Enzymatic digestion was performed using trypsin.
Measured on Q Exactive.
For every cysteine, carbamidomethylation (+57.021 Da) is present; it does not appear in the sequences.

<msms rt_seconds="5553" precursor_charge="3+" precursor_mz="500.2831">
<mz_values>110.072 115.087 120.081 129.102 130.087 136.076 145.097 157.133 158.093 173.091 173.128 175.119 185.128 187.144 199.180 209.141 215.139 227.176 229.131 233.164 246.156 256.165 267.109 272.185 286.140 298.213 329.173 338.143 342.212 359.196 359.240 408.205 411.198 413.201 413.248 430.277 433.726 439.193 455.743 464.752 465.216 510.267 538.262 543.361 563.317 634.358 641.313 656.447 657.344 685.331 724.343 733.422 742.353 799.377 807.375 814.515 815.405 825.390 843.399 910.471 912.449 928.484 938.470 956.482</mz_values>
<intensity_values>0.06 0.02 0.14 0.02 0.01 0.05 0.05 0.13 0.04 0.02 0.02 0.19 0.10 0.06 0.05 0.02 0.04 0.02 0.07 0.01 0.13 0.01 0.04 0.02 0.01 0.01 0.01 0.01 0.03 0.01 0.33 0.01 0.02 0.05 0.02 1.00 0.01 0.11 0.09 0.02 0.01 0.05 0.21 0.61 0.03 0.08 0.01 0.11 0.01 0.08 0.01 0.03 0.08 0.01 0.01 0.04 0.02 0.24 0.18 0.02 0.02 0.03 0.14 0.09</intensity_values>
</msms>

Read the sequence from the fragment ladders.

With a charge of 3+, the precursor at m/z 500.2831 amounts to 1497.827 Da as a neutral molecule.

y series (read from the C-terminus; start 19.018, water plus a proton):
y1 175.119: +156.101 = R
y2 246.156: +71.037 = A
y3 359.240: +113.084 = L/I
y4 430.277: +71.037 = A
y5 543.361: +113.084 = L/I
y6 656.447: +113.086 = L/I
y8 814.515: +158.068 = a gap consistent with A + S, or G + T
MH+ minus the last y ion: 684.32 = unidentified residues

The b ions, taken from the N-terminus, build up from a proton (1.007):
b2 173.091: +172.084 = a gap consistent with A + T
b4 439.193: +266.102 = a gap consistent with E + H
b5 538.262: +99.069 = V
b6 685.331: +147.069 = F
b7 742.353: +57.022 = G
b8 843.399: +101.046 = T
b9 956.482: +113.083 = L/I

What the steps support is <172.084><266.102>VFGTLLALAR; they leave the rest open. Leu and Ile weigh the same, so both are written L.

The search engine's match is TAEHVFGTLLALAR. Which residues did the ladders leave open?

172.084: TA, 172.085 by calculation
266.102: EH, 266.102 by calculation
Calculated mass 1497.830 Da; observed 1497.827 Da.

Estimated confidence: high
Peak labels:
y1: 175.119
y2: 246.156
y3: 359.240
y4: 430.277
y5: 543.361
y5++: 272.185
y6: 656.447
y8: 814.515
b2: 173.091
b4: 439.193
b5: 538.262
b6: 685.331
b7: 742.353
b8: 843.399
b9: 956.482
y1-NH3: 158.093
y2-NH3: 229.131
y3-NH3: 342.212
y4-NH3: 413.248
b7-H2O: 724.343
b8-H2O: 825.390
b8-H2O++: 413.201
b9-H2O: 938.470
a2: 145.097
a4: 411.198
a5: 510.267
a8: 815.405
a9: 928.484
int(LA-CO): 157.133
int(LA): 185.128
int(TL-CO): 187.144
int(LL-CO): 199.180
int(TL): 215.139
int(LL): 227.176
int(ALA): 256.165
int(EH): 267.109
int(LLA): 298.213
int(AEH): 338.143
Imm-H: 110.072
Imm-F: 120.081